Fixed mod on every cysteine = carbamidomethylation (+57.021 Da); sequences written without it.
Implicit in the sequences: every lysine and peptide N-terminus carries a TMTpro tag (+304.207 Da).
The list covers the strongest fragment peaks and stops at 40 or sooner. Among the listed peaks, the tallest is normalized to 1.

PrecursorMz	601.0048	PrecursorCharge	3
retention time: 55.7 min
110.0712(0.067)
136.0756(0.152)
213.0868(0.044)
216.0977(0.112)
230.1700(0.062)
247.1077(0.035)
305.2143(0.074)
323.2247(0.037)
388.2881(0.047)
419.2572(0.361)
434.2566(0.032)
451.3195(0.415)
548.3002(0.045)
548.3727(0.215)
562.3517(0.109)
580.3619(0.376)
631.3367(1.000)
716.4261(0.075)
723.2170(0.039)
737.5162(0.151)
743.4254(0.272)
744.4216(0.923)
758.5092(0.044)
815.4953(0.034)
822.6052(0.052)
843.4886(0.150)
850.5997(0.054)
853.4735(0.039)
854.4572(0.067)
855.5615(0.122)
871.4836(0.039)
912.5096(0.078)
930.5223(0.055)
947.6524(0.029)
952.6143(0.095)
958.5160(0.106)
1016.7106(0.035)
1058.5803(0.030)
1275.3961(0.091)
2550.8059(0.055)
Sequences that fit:
1. NPDLVSQYEK 99%
Share of listed intensity explained: 78% | Bond coverage: 8 of 9 | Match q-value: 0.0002 | Stretches of unproven order: P2-D3
Labelled peaks:
110.0712(0.067) (unassigned)
136.0756(0.152) (Imm-Y)
213.0868(0.044) (int PD)
216.0977(0.112) (int SQ)
230.1700(0.062) (unassigned)
247.1077(0.035) (unassigned)
305.2143(0.074) (intact tag)
323.2247(0.037) (unassigned)
388.2881(0.047) (unassigned)
419.2572(0.361) (b1+)
434.2566(0.032) (unassigned)
451.3195(0.415) (y1+)
548.3002(0.045) (unassigned)
548.3727(0.215) (unassigned)
562.3517(0.109) (y2-H2O+)
580.3619(0.376) (y2+)
631.3367(1.000) (b3+)
716.4261(0.075) (a4+)
723.2170(0.039) (unassigned)
737.5162(0.151) (unassigned)
743.4254(0.272) (y3+)
744.4216(0.923) (b4+)
758.5092(0.044) (unassigned)
815.4953(0.034) (a5+)
822.6052(0.052) (unassigned)
843.4886(0.150) (b5+)
850.5997(0.054) (unassigned)
853.4735(0.039) (y4-H2O+)
854.4572(0.067) (y4-NH3+)
855.5615(0.122) (unassigned)
871.4836(0.039) (y4+)
912.5096(0.078) (b6-H2O+)
930.5223(0.055) (b6+)
947.6524(0.029) (unassigned)
952.6143(0.095) (unassigned)
958.5160(0.106) (y5+)
1016.7106(0.035) (unassigned)
1058.5803(0.030) (b7+)
1275.3961(0.091) (unassigned)
2550.8059(0.055) (unassigned)

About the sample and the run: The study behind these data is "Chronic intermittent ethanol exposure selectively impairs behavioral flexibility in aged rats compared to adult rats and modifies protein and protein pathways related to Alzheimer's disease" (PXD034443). Species sampled: Rattus norvegicus. The sample was digested using trypsin. Instrument of acquisition: Q Exactive HF.